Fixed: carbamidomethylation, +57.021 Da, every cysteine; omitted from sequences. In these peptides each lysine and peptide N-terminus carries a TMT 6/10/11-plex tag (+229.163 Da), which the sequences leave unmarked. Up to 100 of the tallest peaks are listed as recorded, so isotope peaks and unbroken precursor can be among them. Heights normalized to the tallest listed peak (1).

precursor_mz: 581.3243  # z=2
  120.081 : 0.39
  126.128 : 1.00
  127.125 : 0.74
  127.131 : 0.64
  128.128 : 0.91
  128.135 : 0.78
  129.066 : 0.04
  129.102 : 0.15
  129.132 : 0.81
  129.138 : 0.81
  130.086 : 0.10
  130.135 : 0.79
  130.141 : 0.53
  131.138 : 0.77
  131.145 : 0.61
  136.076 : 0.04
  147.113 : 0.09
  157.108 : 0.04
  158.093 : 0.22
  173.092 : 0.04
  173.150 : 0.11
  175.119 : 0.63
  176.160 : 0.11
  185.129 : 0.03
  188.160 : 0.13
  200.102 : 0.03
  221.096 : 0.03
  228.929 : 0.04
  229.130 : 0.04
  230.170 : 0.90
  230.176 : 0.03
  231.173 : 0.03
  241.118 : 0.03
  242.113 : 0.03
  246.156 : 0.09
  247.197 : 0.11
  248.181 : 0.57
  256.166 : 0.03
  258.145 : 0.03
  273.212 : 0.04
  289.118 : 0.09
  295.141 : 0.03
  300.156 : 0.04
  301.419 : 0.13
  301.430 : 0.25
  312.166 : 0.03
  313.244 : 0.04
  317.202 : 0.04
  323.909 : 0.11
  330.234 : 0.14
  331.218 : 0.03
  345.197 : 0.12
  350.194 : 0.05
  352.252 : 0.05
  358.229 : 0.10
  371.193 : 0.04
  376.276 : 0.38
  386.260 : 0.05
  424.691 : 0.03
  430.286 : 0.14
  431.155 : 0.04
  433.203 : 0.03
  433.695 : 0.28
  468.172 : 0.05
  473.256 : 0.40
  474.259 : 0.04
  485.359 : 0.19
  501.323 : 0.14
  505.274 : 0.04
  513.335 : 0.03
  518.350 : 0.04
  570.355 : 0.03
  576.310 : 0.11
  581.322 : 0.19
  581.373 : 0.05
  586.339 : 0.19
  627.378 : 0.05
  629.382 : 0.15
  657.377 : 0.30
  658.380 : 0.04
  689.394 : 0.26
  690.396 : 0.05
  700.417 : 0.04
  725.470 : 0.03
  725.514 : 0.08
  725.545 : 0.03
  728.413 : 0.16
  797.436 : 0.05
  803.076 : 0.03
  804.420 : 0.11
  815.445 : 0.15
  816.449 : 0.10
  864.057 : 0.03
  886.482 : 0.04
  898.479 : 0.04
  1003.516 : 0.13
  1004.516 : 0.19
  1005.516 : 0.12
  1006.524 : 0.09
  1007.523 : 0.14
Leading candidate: QDLAASTAR [almost certain, 99%]
Modified residues: only the fixed ones
Elemental formula: C45[13C]4H85N14[15N]O17
Theoretical neutral mass: 1160.6352 Da
Error: -1.0 ppm
From protein: Elongator complex protein 4 (Elp4, Q9ER73)
Organism: Mus musculus
Explained peaks: 126.128: reporter | 128.128: reporter | 230.170: intact tag | 129.138: reporter | 129.132: reporter | 130.135: reporter | 128.135: reporter | 131.138: reporter | 127.125: reporter | 127.131: reporter | 175.119: y1 | 131.145: reporter | 130.141: reporter | 473.256: b2 | 657.377: b4 | 689.394: y7 | 158.093: y1-NH3 | 581.322: prec 2+ | 586.339: b3 | 728.413: b5 | 629.382: a4 | 815.445: b6 | 330.234: a1 | 345.197: y7 2+ | 576.310: y6 | 804.420: y8 | 816.449: b6 13C | 358.229: b1 | 246.156: y2 | 797.436: b6-H2O | 690.396: y7 13C | 700.417: a5 | 300.156: int DLA | 157.108: y1-H2O | 474.259: b2 13C | 658.380: b4 13C | 229.130: y2-NH3 | 898.479: b7-H2O | 371.193: int DLAA | 505.274: y5 | 231.173: intact tag 13C | 256.166: int LAA

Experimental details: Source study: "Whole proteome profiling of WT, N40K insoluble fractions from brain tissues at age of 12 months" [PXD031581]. The sample material stems from Mus musculus. Experimental condition: run type: fraction series; material: hippocampus; time: 12 months of age; extract: RIPA-insoluble fraction (8 M urea, 2% SDS); tmt mix: wild type and N40K transgenic; fraction: 28. Enzyme used for proteolysis: trypsin. Acquisition details: instrument Q Exactive HF, fragmentation HCD.